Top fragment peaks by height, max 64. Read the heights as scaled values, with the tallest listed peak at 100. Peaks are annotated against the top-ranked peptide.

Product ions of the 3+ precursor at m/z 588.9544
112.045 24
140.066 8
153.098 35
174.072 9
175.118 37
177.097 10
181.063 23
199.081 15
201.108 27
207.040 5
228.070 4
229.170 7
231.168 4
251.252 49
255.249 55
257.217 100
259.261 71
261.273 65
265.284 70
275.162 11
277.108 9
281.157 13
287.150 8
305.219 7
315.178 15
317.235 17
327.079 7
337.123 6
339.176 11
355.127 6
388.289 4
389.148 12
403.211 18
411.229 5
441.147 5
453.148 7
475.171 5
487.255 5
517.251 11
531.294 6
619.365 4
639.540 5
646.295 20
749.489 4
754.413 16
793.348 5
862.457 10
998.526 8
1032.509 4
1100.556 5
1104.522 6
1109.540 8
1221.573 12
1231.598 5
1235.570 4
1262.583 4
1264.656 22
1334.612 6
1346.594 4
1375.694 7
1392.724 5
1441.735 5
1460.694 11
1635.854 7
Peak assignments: y1 +R 175.118 | y3 +PM 403.211 | y4 +N 517.251 | y5 +E 646.295 | y8 +GEK[TMTpro] 1264.656 | y9 +Q 1392.724 | y6-NH3++ 531.294 | y9-NH3 1375.694 | b3-H2O 355.127
Interpretation: [Acetyl]-SQDQGEK[TMTpro]ENPMR
ID confidence: probable, 90%
Modified residues: acetylation on the N-terminus and a TMTpro tag on K7
Elemental formula: C65[13C]7H118N20[15N]2O27S
Error: -1.1 ppm
Backbone bonds with an ion: 6 of 11
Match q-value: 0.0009
Measured neutral mass: 1763.841 Da

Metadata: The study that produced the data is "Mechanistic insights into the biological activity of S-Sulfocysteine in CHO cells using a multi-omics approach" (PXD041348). Species: Cricetulus griseus. Sample details: run type: fraction series; strain: CHO-K1 GS; material: cells; extract: tryptic peptides, high pH reversed-phase fraction; fraction: fraction 1. Peptides were generated by digestion with trypsin. Source instrument: timsTOF Pro.